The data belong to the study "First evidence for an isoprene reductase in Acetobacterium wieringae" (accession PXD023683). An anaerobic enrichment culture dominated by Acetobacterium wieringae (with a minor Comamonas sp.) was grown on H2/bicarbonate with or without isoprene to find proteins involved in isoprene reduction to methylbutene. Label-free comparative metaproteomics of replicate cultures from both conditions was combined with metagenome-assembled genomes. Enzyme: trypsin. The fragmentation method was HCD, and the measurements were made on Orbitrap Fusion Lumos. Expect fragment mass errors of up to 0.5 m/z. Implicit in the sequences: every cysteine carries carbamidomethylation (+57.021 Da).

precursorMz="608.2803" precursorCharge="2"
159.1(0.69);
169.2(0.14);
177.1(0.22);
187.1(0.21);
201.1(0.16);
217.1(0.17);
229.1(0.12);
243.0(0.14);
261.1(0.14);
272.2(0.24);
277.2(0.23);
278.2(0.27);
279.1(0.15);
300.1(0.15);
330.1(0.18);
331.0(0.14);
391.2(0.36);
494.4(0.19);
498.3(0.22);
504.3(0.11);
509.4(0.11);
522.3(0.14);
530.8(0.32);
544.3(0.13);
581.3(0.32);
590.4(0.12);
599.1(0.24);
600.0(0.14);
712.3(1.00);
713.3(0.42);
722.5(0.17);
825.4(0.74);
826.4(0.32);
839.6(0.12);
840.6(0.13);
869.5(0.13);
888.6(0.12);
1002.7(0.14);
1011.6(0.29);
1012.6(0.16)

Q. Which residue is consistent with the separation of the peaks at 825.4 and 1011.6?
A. The spacing of 186.2 matches tryptophan (W), whose residue mass is 186.1.

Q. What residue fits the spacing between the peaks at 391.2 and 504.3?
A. Gap of 113.1 observed, consistent with residue mass 113.1 for leucine or isoleucine (L/I).

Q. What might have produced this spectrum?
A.
1. GFWIMSTDMK, 99%

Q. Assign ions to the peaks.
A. 159.1 [W immonium]; 177.1 [a2]; 187.1 [b2-H2O]; 261.1 [y2-NH3]; 278.2 [y2]; 391.2 [b3]; 494.4 [y4]; 504.3 [b4]; 581.3 [y5]; 712.3 [y6]; 713.3 [y6 13C]; 722.5 [b6]; 825.4 [y7]; 826.4 [y7 13C]; 1011.6 [y8]; 1012.6 [y8 13C]

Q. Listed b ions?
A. b3, b4 and b6.

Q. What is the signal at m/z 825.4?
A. You are looking at y7 at m/z 825.4, which corresponds to the last 7 residues (IMSTDMK), charge 1+.

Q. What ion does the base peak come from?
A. That peak, m/z 712.3, is y6: the last 6 residues (MSTDMK), charge 1+.